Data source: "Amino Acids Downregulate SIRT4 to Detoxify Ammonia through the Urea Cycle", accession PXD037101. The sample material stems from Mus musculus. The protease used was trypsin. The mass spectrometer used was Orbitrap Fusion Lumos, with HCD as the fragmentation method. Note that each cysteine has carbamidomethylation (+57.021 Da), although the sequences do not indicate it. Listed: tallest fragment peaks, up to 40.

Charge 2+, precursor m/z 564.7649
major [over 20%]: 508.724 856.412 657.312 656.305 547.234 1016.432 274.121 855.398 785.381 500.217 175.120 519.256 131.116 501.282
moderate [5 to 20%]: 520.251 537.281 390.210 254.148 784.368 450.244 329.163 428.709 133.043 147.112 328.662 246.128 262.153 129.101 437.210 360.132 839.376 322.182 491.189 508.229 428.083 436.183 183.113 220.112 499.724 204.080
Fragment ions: 133.043 (Imm-C(cam)); 175.120 (y1+); 246.128 (a2+); 262.153 (y2+); 274.121 (b2+); 328.662 (y5++); 360.132 (int CAQ); 390.210 (y3+); 508.229 (y8++); 519.256 (y4+); 656.305 (y5+); 784.368 (y6+); 855.398 (y7+)
Potential peptides:
#1 ICAQHEQSR - firm, 99%
Mods: only the fixed ones
Formula: C44H73N17O16S
Error: +0.9 ppm
Cleavages seen: 8 of 8
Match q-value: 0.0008
Protein: Platelet-activating factor acetylhydrolase 2, cytoplasmic (Pafah2, Q8VDG7)
Species: Mus musculus
Neutral mass: 1127.515 Da
Residues the ladder does not order: none